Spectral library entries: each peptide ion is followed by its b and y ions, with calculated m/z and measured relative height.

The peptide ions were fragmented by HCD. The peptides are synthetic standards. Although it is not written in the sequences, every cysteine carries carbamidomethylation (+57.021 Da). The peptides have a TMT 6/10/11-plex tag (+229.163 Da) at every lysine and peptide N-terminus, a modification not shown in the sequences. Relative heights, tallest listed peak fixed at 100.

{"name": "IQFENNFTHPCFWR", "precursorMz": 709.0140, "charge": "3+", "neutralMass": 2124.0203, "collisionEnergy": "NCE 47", "m_z": [175.119,343.254,361.198,383.179,471.313,508.267,618.381,668.297,747.424,765.350,861.467,902.409,975.510,1003.457], "I": [44.0,76.0,11.0,2.0,100.0,11.0,31.0,11.0,25.0,38.0,18.0,5.0,11.0,3.0], "assignment": ["y1+","b1+","y2+","y5++","b2+","y3+","b3+","y4+","b4+","y5+","b5+","y6+","b6+","y7+"]}

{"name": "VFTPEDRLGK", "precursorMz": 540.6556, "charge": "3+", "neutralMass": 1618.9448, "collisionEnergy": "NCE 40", "m_z": [329.239,351.745,376.276,409.258,433.297,473.780,476.307,522.306,537.793,546.381,572.830,577.355,646.364,702.482,803.450,817.509,918.477,1043.605,1144.652,1291.721], "I": [61.0,100.0,21.0,91.0,93.0,2.0,59.0,25.0,11.0,62.0,11.0,89.0,45.0,5.0,26.0,3.0,25.0,24.0,6.0,12.0], "assignment": ["b1+","y4++","y1+","y5++","y2+","y6++","b2+","y7++","b7++","y3+","y8++","b3+","y9++","y4+","b5+","y5+","b6+","y7+","y8+","y9+"]}

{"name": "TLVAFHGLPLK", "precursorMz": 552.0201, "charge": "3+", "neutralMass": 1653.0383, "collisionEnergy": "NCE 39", "m_z": [293.710,331.218,376.276,444.302,447.292,449.771,478.282,489.360,520.826,534.824,543.370,586.413,614.407,699.497,756.518,761.476,955.556], "I": [10.0,3.0,36.0,8.0,4.0,48.0,98.0,14.0,11.0,6.0,14.0,100.0,42.0,6.0,14.0,43.0,1.0], "assignment": ["y3++","b1+","y1+","b2+","y6++","b6++","b7++","y2+","y7++","b8++","b3+","y3+","b4+","y4+","y5+","b5+","b7+"]}

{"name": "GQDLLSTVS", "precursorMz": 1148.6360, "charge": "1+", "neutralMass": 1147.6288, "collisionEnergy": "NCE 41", "m_z": [287.192,415.250,530.277,643.361,756.445,843.477,944.525,1043.593], "I": [9.0,10.0,100.0,46.0,36.0,15.0,5.0,5.0], "assignment": ["b1+","b2+","b3+","b4+","b5+","b6+","b7+","b8+"]}

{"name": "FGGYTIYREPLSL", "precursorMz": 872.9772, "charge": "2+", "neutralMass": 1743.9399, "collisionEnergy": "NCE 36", "m_z": [132.102,219.134,332.218,377.239,429.271,434.260,491.282,558.313,594.324,654.345,658.845,684.862,707.372,714.414,755.393,763.914,807.430,868.477,877.478,990.562,1031.540,1091.609,1187.641,1254.673,1311.694,1316.684,1368.716,1526.820], "I": [6.0,32.0,6.0,81.0,37.0,32.0,35.0,5.0,81.0,41.0,59.0,2.0,17.0,12.0,91.0,32.0,32.0,100.0,22.0,11.0,25.0,16.0,3.0,9.0,13.0,3.0,52.0,2.0], "assignment": ["y1+","y2+","y3+","b1+","y4+","b2+","b3+","y5+","b8++","b4+","b9++","y12++","b10++","y6+","b5+","b11++","b12++","b6+","y7+","y8+","b7+","y9+","b8+","y10+","y11+","b9+","y12+","b11+"]}

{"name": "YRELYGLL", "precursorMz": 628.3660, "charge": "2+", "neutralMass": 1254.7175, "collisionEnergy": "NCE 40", "m_z": [132.102,245.186,393.234,396.234,477.766,506.277,549.335,562.819,678.377,791.461,954.525,1011.546], "I": [35.2,22.0,11.0,24.2,20.9,100.0,75.8,30.8,7.7,11.0,7.7,25.3], "assignment": ["y1+","y2+","b1+","b4++","b5++","b6++","b2+","b7++","b3+","b4+","b5+","b6+"]}

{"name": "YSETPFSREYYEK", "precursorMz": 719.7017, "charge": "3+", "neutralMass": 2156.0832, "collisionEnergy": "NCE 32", "m_z": [376.276,393.234,480.266,505.318,558.798,599.309,602.314,609.308,663.830,668.382,710.356,724.375,745.362,774.898,807.409,826.893,831.445,839.420,882.936,891.415,954.477,960.488,1041.509], "I": [81.0,39.0,12.0,46.0,6.0,36.0,9.0,66.0,16.0,58.0,100.0,39.0,5.0,71.0,14.0,11.0,43.0,11.0,69.0,29.0,23.0,42.0,13.0], "assignment": ["y1+","b1+","b2+","y2+","y6++","b8++","y7++","b3+","b9++","y3+","b4+","y9++","b10++","y10++","b5+","b11++","y4+","y11++","y12++","b12++","b6+","y5+","b7+"]}

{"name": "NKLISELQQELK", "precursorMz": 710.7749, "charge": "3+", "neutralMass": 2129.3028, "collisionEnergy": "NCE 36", "m_z": [245.184,344.213,351.239,376.276,407.781,464.323,489.360,507.839,572.361,618.402,628.903,692.932,746.461,756.961,814.555,821.482,874.520,878.024,894.056,927.639,987.604,1014.671,1116.646,1143.714,1203.678,1256.798,1316.762,1384.856,1429.846,1512.915], "I": [1.0,5.0,12.0,48.0,34.0,41.0,43.0,22.0,100.0,40.0,53.0,55.0,43.0,27.0,8.0,26.0,25.0,6.0,3.0,9.0,61.0,5.0,7.0,17.0,18.0,12.0,5.0,7.0,2.0,1.0], "assignment": ["y2++","b1+","b2++","y1+","b3++","b4++","y2+","b5++","b6++","y3+","b7++","b8++","y4+","b9++","b3+","b10++","y5+","b11++","y11++","b4+","y6+","b5+","y7+","b6+","y8+","b7+","y9+","b8+","y10+","b9+"]}

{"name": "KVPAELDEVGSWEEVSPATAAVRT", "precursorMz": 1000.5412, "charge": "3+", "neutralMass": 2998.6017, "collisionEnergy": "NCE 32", "m_z": [276.167,294.218,343.752,375.235,393.727,427.797,437.243,446.272,492.318,517.309,548.860,587.428,606.374,618.357,670.895,686.497,689.394,720.429,748.940,786.447,792.456,873.479,885.496,950.017,972.547,983.629,1014.538,1064.072,1096.713,1101.590,1107.588,1211.740,1230.632,1340.783,1416.712,1439.851,1496.872,1503.744,1560.765,1583.905,1659.834], "I": [4.0,2.0,8.0,3.0,4.0,4.0,2.0,6.0,19.0,7.0,11.0,9.0,60.0,6.0,100.0,14.0,3.0,55.0,41.0,47.0,38.0,49.0,7.0,18.0,21.0,3.0,23.0,10.0,3.0,20.0,7.0,4.0,19.0,5.0,7.0,4.0,2.0,4.0,10.0,2.0,1.0], "assignment": ["y2+","b1++","b2++","y3+","y8++","b4++","y9++","y4+","b5++","y5+","b6++","b1+","b7++","y6+","b8++","b2+","y7+","b9++","b10++","y8+","b11++","y9+","b12++","b13++","y10+","b5+","b14++","b15++","b6+","y11+","b16++","b7+","y12+","b8+","y13+","b9+","b10+","y14+","y15+","b11+","y16+"]}

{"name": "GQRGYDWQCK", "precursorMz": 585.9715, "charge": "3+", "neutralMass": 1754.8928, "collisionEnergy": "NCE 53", "m_z": [286.179,287.192,314.690,376.276,396.222,415.250,453.735,536.306,546.775,664.365,791.436,850.444,906.463], "I": [43.0,87.0,18.0,88.0,11.0,87.0,100.0,63.0,3.0,13.0,10.0,5.0,29.0], "assignment": ["b3++","b1+","b4++","y1+","b5++","b2+","b6++","y2+","b7++","y3+","b5+","y4+","b6+"]}

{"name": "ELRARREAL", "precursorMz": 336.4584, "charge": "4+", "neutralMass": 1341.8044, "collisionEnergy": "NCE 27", "m_z": [132.102,291.179,314.703,328.874,337.884,358.214,359.213,380.898,404.577,436.265], "I": [5.1,66.7,2.6,100.0,7.7,12.8,64.1,2.6,5.1,5.1], "assignment": ["y1+","y7+++","b3++","y8+++","b6+++","y6++","b1+","b7+++","b8+++","y7++"]}